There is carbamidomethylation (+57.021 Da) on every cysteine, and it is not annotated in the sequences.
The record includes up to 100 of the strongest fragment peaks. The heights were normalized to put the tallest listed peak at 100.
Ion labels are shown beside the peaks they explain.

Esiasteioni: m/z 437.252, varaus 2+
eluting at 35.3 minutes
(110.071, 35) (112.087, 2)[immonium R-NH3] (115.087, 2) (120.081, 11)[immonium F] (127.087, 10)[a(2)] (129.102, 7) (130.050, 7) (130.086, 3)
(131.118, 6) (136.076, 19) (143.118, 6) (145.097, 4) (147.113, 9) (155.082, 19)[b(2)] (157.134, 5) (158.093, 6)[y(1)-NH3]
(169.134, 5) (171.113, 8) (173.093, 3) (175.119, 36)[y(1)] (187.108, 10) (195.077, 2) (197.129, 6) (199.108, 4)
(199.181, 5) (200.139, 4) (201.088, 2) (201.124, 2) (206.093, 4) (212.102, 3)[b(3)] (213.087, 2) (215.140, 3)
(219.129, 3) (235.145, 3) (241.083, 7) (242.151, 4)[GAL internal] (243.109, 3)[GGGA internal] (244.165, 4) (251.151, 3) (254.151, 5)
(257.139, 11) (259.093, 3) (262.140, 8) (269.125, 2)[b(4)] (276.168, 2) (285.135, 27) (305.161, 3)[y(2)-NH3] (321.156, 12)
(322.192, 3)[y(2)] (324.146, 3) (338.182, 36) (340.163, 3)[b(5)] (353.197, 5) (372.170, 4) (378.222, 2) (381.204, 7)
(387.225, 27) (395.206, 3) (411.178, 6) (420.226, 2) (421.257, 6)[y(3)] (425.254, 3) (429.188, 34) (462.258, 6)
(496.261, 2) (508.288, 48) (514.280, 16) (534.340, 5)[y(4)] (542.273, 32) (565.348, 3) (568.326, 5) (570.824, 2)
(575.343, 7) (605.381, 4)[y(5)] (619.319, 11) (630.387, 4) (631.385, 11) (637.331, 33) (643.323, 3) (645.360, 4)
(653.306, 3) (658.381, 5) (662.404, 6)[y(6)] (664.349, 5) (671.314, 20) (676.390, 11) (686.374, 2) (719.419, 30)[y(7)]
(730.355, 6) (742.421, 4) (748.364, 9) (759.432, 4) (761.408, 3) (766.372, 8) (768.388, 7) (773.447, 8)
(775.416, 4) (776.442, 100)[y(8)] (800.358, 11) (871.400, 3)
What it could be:
#1 PGGGALVFR (prob. 99%)
Mods: none; Monoisotopic mass: 872.4868 Da; Bonds covered: 8 of 8; Protein match: N-acetylgalactosamine kinase (Galk2, Q68FH4); Protein positions: 448-456; Precursor neutral mass: 872.489 Da; Residues whose order the peaks leave open: none

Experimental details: Origin (species): Mus musculus. Sample details: material: primary myoblasts; genotype: floxed control (Tnf flox); time: 2 days differentiation; extract: cytoplasmic protein fraction. The proteins were cleaved with trypsin. Acquired on Orbitrap Exploris 480 with HCD.